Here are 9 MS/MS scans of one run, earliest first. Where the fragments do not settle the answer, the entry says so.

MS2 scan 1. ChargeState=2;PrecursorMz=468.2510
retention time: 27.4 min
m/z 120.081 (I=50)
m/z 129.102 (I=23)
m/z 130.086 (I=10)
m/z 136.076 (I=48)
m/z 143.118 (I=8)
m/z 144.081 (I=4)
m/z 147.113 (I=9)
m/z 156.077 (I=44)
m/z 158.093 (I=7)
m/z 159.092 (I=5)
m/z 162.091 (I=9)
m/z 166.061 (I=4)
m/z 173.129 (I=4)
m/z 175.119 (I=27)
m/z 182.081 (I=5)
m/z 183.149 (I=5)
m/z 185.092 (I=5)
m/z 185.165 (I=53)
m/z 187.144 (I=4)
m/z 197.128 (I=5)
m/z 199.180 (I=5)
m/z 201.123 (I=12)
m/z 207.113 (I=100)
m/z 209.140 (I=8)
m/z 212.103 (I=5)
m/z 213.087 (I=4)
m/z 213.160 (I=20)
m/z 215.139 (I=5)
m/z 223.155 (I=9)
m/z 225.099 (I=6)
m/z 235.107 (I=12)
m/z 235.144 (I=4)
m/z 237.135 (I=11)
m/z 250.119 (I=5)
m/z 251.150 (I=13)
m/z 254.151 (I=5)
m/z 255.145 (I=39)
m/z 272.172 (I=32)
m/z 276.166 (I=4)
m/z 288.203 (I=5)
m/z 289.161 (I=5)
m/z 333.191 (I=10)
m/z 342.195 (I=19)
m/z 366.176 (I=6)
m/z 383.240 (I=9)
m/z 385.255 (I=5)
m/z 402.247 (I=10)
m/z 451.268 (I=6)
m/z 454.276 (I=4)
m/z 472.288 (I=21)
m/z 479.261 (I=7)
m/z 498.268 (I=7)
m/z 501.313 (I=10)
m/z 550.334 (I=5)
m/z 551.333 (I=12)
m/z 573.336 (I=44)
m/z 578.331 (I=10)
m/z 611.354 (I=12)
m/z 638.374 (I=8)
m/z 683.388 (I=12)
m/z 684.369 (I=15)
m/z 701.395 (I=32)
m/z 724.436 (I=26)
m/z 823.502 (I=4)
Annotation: y_1 (175.119), y_2 (272.172), y_3 (385.255), y_4 (472.288), y_5 (573.336), y_6 (701.395), b_2 (235.107), y_1-NH3 (158.093), y_2-NH3 (255.145), y_4-H2O (454.276), y_6-H2O (683.388), y_6-NH3 (684.369), y_6-H2O^2+ (342.195), a_2 (207.113), internal-SL-CO (173.129), internal-SL (201.123), immonium F (120.081)
ID: SFQTSLPR
Estimated confidence: 99%
Calculated mass: 934.4872 Da
Share of listed intensity explained: 46%
Protein: Carnitine O-palmitoyltransferase 1, liver isoform (Cpt1a, P97742)
Species: Mus musculus
Neutral mass: 934.487 Da
Termini: one end was not made by the enzyme

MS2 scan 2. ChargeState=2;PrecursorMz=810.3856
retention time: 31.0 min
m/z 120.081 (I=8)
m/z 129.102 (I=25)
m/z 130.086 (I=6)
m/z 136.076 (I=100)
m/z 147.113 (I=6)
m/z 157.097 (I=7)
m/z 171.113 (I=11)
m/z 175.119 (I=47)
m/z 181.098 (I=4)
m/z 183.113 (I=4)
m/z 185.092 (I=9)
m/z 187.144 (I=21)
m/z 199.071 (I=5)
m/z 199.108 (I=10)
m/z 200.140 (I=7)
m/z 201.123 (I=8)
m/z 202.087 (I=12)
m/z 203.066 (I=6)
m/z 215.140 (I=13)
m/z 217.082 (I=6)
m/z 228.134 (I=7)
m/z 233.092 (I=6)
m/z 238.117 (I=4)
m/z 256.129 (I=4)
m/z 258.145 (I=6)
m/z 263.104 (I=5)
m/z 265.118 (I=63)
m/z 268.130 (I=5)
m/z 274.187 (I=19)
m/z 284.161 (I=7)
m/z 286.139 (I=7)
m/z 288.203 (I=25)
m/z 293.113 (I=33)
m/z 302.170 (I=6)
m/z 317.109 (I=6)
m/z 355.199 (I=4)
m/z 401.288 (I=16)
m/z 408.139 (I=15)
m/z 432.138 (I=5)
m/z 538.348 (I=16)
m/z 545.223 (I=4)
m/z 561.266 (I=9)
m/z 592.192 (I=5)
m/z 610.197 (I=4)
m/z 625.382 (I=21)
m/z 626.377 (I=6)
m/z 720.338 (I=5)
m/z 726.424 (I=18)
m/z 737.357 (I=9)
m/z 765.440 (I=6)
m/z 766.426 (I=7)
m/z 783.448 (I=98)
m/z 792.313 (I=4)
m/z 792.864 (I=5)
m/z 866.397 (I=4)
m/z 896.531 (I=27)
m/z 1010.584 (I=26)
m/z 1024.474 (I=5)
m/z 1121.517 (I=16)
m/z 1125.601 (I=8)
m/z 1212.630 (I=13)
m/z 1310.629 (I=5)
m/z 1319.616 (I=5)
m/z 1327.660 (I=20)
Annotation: y_1 (175.119), y_2 (288.203), y_3 (401.288), y_4 (538.348), y_5 (625.382), y_6 (726.424), y_7 (783.448), y_8 (896.531), y_9 (1010.584), y_10 (1125.601), y_11 (1212.630), y_12 (1327.660), b_2 (293.113), b_3 (408.139), b_5 (610.197), y_7-H2O (765.440), y_7-NH3 (766.426), y_12-NH3 (1310.629), y_13-NH3^2+ (720.338), b_5-H2O (592.192), a_2 (265.118), internal-LG (171.113), internal-NL-CO (200.140), internal-DS (203.066), internal-NL (228.134), internal-SN(+0.98)N (317.109), internal-DSN(+0.98)N (432.138), immonium Y (136.076)
ID: YEDSN(+0.98)NLGTSHLLR
Estimated confidence: 99%
Calculated mass: 1618.7587 Da
Share of listed intensity explained: 69%
Protein: Cytochrome b-c1 complex subunit 2, mitochondrial (Uqcrc2, Q9DB77)
Species: Mus musculus
Neutral mass: 1618.757 Da

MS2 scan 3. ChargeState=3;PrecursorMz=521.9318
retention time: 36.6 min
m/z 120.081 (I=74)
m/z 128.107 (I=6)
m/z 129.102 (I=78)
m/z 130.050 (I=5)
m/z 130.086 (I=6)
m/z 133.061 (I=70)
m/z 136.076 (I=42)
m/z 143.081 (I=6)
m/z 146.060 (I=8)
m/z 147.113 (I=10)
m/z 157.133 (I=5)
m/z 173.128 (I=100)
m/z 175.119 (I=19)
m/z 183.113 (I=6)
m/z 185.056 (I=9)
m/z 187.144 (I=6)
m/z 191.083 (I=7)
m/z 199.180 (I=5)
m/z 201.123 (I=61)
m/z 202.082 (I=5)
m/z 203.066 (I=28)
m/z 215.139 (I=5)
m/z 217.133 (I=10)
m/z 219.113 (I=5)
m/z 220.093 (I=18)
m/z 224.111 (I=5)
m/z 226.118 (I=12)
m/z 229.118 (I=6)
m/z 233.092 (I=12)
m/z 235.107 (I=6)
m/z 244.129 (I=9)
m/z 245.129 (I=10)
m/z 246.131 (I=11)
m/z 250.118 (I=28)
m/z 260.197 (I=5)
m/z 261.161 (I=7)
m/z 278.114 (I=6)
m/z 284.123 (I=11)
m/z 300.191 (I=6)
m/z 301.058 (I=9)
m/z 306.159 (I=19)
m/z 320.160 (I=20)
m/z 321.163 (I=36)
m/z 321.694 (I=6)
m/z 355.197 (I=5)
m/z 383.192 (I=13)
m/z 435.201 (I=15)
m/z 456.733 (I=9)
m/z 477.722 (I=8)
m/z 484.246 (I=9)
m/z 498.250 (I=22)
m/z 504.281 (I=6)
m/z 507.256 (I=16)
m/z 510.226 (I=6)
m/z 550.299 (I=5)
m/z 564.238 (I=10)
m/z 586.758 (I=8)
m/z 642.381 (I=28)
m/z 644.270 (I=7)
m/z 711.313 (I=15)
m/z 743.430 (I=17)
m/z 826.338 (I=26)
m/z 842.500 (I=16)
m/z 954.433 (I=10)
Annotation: y_1 (133.061), y_2 (220.093), b_2 (229.118), b_4 (504.281), b_8^2+ (456.733), b_9^2+ (507.256), y_2-H2O (202.082), y_2-NH3 (203.066), b_4-NH3^2+ (244.129), b_9-H2O^2+ (498.250), a_2 (201.123), immonium F (120.081)
ID: LDKFAAEHTIFASN
Estimated confidence: 90%
Calculated mass: 1562.7729 Da
Share of listed intensity explained: 30%
Protein: Hydroxyacyl-coenzyme A dehydrogenase, mitochondrial (Hadh, Q61425)
Species: Mus musculus
Neutral mass: 1562.774 Da
Termini: one end was not made by the enzyme

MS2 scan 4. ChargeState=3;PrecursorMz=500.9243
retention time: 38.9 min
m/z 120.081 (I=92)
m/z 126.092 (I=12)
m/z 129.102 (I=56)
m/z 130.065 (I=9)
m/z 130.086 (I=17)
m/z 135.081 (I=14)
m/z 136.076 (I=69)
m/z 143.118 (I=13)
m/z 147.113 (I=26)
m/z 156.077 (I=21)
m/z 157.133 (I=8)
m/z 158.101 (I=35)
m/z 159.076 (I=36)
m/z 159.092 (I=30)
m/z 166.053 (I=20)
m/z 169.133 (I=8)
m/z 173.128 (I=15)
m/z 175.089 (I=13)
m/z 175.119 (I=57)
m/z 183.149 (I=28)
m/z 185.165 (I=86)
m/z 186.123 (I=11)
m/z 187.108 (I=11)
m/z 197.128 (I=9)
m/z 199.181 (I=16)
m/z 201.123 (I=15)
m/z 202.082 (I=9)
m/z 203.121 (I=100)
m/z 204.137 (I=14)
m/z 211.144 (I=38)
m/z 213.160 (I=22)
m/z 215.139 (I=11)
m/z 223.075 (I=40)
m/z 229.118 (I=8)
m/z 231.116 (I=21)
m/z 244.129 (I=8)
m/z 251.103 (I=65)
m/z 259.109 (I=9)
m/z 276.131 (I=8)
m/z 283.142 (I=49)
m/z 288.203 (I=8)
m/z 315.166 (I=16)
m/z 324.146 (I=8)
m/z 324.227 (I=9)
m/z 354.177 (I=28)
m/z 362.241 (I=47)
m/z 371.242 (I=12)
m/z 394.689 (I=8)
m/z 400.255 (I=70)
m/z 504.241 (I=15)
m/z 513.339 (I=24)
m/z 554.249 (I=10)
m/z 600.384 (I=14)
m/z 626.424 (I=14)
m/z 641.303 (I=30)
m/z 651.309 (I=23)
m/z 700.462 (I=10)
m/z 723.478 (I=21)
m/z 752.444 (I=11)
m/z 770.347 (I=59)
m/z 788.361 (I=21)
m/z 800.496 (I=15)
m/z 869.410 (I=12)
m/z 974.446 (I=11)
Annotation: y_1 (147.113), y_5 (504.241), y_6 (651.309), y_7 (788.361), y_7^2+ (394.689), y_8 (974.446), b_2 (213.160), y_1-H2O (129.102), y_1-NH3 (130.086), y_2-NH3^2+ (130.065), a_2 (185.165), internal-NSL (315.166), immonium F (120.081), immonium W (159.092)
ID: LVNSLWHFGGNEK
Estimated confidence: 95%
Calculated mass: 1499.7521 Da
Share of listed intensity explained: 27%
Protein: Glycine N-acyltransferase-like protein Keg1 (Keg1, Q9DCY0)
Species: Mus musculus
Neutral mass: 1499.751 Da
Termini: one end was not made by the enzyme

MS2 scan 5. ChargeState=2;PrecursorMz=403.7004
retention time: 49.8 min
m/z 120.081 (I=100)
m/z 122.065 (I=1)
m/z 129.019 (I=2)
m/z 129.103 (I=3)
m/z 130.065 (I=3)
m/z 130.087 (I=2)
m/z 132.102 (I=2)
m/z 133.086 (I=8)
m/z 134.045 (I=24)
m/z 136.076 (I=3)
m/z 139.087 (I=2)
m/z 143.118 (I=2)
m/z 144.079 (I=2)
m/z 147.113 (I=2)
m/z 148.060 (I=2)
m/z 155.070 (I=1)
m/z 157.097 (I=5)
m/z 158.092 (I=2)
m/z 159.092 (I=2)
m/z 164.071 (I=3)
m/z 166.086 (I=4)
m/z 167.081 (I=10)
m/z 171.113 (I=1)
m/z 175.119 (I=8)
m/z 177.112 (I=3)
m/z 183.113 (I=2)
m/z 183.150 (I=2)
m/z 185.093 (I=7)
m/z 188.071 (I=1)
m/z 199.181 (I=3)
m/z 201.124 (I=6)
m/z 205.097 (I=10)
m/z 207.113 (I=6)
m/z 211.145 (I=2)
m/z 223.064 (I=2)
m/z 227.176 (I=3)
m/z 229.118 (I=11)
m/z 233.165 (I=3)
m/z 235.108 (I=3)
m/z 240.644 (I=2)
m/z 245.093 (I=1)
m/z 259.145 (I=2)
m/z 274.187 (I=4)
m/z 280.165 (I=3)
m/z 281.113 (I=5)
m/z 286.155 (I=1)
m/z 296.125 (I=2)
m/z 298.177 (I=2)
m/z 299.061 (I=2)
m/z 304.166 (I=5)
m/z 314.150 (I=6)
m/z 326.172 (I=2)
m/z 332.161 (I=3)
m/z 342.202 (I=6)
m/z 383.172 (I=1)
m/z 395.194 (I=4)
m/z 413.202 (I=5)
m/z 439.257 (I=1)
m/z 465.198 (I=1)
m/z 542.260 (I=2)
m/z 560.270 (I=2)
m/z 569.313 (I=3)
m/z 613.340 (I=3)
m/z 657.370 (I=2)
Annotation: y_1 (134.045), y_2 (281.113), y_4 (465.198), b_2 (229.118), b_3 (342.202), b_4 (439.257), y_5-H2O (560.270), a_2 (201.124), internal-PS-CO (157.097), internal-PS-H2O (167.081), internal-IP-CO (183.150), internal-PS (185.093), internal-SF-CO (207.113), internal-IP (211.145), internal-SF (235.108), internal-IPS-H2O (280.165), internal-IPS (298.177), internal-PSF-H2O (314.150), internal-DIP (326.172), internal-PSF (332.161), internal-DIPS (413.202), immonium F (120.081)
ID: IDIPSFD
Estimated confidence: 90%
Calculated mass: 805.3858 Da
Share of listed intensity explained: 65%
Protein: 4-aminobutyrate aminotransferase, mitochondrial (Abat, P61922)
Species: Mus musculus
Neutral mass: 805.386 Da
Termini: one end was not made by the enzyme

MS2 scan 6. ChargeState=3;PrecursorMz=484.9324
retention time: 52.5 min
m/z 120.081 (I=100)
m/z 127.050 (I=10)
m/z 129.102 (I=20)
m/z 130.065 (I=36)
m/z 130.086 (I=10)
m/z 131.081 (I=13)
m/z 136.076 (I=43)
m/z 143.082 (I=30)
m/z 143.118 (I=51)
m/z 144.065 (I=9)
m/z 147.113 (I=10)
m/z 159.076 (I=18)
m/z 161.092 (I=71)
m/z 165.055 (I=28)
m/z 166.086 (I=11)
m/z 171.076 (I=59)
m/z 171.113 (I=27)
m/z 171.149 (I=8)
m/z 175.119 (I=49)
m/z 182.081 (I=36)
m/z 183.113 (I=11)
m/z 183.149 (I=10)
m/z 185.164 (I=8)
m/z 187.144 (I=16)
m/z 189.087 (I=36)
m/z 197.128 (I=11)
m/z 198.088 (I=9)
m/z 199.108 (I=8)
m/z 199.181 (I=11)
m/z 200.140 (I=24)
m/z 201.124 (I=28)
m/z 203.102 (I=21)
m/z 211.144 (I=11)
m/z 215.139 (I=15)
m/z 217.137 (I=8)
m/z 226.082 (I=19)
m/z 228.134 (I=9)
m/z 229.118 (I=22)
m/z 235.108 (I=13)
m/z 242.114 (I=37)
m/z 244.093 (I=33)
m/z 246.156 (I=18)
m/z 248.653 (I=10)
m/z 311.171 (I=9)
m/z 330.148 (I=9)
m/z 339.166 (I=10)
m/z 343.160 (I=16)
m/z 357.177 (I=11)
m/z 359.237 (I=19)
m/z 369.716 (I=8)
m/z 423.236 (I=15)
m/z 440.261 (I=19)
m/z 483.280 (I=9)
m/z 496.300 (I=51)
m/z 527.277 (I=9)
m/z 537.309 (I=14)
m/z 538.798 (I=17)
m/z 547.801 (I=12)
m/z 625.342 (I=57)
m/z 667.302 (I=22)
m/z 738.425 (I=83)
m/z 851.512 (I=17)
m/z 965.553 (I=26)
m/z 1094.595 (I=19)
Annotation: y_1 (175.119), y_2 (246.156), y_3 (359.237), y_4 (496.300), y_4^2+ (248.653), y_5 (625.342), y_6 (738.425), y_6^2+ (369.716), y_7 (851.512), y_8 (965.553), y_8^2+ (483.280), y_9 (1094.595), y_9^2+ (547.801), b_2 (189.087), y_9-H2O^2+ (538.798), b_2-H2O (171.076), b_3-H2O (242.114), a_2 (161.092), internal-SA-CO (131.081), internal-AV-CO (143.118), internal-SA (159.076), internal-AV (171.113), internal-NI-CO (200.140), internal-VE-CO (201.124), internal-EN-H2O (226.082), internal-NI (228.134), internal-VE (229.118), internal-EN (244.093), internal-ENI-H2O (339.166), internal-VEN (343.160), internal-ENI (357.177)
ID: TSAVENILEHLAR
Estimated confidence: 99%
Calculated mass: 1451.7732 Da
Share of listed intensity explained: 59%
Protein: Small ribosomal subunit protein bS6m (Mrps6, P58064)
Species: Mus musculus
Neutral mass: 1451.775 Da
Termini: one end was not made by the enzyme

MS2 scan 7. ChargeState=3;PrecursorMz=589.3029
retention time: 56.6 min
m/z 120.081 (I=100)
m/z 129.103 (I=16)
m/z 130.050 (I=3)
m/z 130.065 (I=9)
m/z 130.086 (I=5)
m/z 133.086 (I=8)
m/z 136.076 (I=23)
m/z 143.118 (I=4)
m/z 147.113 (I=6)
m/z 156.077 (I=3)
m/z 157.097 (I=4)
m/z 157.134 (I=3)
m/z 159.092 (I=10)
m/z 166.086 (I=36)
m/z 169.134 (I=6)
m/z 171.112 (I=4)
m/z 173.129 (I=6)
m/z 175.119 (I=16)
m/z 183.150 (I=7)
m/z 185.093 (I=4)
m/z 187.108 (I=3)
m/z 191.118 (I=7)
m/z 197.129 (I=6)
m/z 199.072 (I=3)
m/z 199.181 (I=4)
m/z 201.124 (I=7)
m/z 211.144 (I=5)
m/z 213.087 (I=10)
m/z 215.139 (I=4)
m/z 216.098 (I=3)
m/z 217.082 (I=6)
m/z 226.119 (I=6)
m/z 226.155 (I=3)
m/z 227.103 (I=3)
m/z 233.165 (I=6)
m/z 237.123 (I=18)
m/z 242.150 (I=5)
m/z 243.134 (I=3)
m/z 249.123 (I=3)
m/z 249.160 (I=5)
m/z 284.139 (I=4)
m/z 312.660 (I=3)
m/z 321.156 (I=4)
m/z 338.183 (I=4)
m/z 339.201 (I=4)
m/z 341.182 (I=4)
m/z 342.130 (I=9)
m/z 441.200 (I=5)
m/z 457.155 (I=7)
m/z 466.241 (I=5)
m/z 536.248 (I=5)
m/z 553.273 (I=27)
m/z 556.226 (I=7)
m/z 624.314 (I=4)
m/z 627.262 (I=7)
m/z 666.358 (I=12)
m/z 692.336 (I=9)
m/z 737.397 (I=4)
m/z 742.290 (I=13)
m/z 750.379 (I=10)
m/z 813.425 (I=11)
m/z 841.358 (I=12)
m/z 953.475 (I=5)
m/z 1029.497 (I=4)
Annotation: y_1 (175.119), y_2 (338.183), y_3 (466.241), y_4 (553.273), y_5 (666.358), y_6 (813.425), y_8 (1029.497), b_2 (226.155), b_3 (341.182), b_5 (624.314), b_5^2+ (312.660), b_6 (737.397), b_8 (953.475), y_2-NH3 (321.156), y_4-NH3 (536.248), internal-LS-CO (173.129), internal-PD-CO (185.093), internal-SE-H2O (199.072), internal-LS (201.124), internal-PD (213.087), internal-SQ (216.098), internal-SE (217.082), internal-PW (284.139), immonium F (120.081), immonium Y (136.076), immonium W (159.092)
ID: KPDPWLSEFLSQYR
Estimated confidence: 99%
Calculated mass: 1764.8835 Da
Share of listed intensity explained: 51%
Protein: Peroxisomal bifunctional enzyme (Ehhadh, Q9DBM2)
Species: Mus musculus
Neutral mass: 1764.887 Da
Termini: one end was not made by the enzyme

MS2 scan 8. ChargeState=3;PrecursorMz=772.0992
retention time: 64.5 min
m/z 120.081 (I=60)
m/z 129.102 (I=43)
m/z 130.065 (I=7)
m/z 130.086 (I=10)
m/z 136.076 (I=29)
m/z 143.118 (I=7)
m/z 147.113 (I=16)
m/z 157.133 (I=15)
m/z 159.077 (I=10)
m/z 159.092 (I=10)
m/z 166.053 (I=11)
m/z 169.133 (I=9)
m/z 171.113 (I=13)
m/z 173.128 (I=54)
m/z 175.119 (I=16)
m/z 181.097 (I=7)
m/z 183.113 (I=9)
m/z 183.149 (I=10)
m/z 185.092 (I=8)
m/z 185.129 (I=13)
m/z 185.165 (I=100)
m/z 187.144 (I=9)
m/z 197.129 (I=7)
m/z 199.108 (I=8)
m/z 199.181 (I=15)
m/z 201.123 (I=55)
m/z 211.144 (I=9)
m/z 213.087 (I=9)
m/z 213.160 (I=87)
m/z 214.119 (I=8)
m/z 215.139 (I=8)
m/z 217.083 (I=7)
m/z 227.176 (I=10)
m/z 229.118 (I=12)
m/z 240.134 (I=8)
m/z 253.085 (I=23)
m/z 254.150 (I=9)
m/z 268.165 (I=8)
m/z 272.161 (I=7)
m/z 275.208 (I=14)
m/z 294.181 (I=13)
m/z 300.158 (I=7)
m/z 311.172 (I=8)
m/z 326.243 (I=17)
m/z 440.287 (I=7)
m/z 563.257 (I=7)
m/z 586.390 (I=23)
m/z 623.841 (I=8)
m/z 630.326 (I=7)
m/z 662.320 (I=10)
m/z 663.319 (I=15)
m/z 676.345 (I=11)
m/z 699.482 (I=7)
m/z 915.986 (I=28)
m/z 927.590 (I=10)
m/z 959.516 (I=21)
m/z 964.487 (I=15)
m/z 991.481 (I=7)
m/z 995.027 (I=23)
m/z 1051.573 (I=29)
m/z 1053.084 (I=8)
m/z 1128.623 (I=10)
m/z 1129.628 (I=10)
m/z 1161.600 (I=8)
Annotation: y_1 (147.113), y_2 (275.208), y_5 (586.390), y_6 (699.482), y_8 (927.590), y_16^2+ (915.986), y_18^2+ (995.027), y_19^2+ (1051.573), b_2 (213.160), b_3 (326.243), b_9 (959.516), y_1-H2O (129.102), y_1-NH3 (130.086), a_2 (185.165), internal-LAS-H2O (254.150), internal-LAS (272.161), internal-EAV (300.158), internal-PTLK (440.287)
ID: VLLASPDLQEAVEEVLPTLKK and a sodium ion in place of a proton (+21.982 Da), position not fixed by the fragments
Estimated confidence: 40%
Neutral mass: 2313.276 Da

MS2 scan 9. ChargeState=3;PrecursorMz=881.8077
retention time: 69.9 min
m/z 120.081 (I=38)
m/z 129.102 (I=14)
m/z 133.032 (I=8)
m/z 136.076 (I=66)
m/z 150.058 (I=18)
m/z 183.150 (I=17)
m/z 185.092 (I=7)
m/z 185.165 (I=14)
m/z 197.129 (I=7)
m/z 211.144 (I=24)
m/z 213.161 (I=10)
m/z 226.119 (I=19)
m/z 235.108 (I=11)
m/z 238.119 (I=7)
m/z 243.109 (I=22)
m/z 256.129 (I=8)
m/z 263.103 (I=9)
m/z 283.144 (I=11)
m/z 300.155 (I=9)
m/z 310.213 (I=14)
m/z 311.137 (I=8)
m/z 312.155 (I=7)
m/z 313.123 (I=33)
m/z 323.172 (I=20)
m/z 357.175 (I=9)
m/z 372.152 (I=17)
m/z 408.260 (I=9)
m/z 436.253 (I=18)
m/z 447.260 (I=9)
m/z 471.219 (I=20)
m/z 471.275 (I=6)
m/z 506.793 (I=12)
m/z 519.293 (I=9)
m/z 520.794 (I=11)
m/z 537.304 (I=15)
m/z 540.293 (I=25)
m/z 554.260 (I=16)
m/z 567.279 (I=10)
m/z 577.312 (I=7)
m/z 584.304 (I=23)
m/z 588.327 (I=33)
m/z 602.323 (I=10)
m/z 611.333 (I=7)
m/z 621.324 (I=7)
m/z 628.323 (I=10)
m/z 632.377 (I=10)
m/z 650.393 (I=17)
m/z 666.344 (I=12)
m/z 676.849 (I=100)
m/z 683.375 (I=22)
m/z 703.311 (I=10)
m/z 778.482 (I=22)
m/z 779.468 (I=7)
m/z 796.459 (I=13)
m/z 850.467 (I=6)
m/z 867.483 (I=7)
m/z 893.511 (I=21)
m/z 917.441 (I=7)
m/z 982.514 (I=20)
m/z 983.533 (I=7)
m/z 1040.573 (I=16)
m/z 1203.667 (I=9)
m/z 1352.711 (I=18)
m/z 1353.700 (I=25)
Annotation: y_1 (150.058), y_2 (313.123), y_5 (703.311), y_7 (917.441), y_10^2+ (628.323), y_11 (1352.711), y_11^2+ (676.849), b_2 (213.161), b_5 (584.304), b_6 (683.375), b_7 (796.459), b_8 (867.483), b_9 (982.514), b_5-NH3 (567.279), b_6-NH3 (666.344), b_8-NH3 (850.467), a_2 (185.165), internal-PL-CO (183.150), internal-VP (197.129), internal-PL (211.144), internal-PQ (226.119), internal-DF-CO (235.108), internal-NQ (243.109), internal-DF (263.103), internal-FY-CO (283.144), internal-LAD (300.155), internal-PLV (310.213), internal-FY (311.137), internal-PPQ (323.172), internal-QEV (357.175), internal-NQE (372.152), internal-PPQL (436.253), internal-VNQE (471.219), internal-PPQLT (537.304), internal-KDFY (554.260), internal-PLVPPQ (632.377), immonium F (120.081), immonium Y (136.076)
ID: LVNQEVLADPLVPPQLTIKDFYM
Estimated confidence: 99%
Calculated mass: 2642.4030 Da
Share of listed intensity explained: 69%
Protein: NADH-ubiquinone oxidoreductase 75 kDa subunit, mitochondrial (Ndufs1, Q91VD9)
Species: Mus musculus
Neutral mass: 2642.401 Da
Termini: one end was not made by the enzyme

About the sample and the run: The biological material was derived from Mus musculus. Kidney mitochondrial membranes (20 µg) digested with trypsin in 0.5% deoxycholate for 48 h; deoxycholate removed by ethyl acetate extraction; nano C18 reverse-phase LC, 84 min gradient; Q Exactive Plus, HCD top-10 DDA, label-free. The sample: material: kidney mitochondrial membranes; genotype: wild type; health: healthy; time: age 4-5 weeks. The digesting enzyme was trypsin. The peptide ions were fragmented by HCD.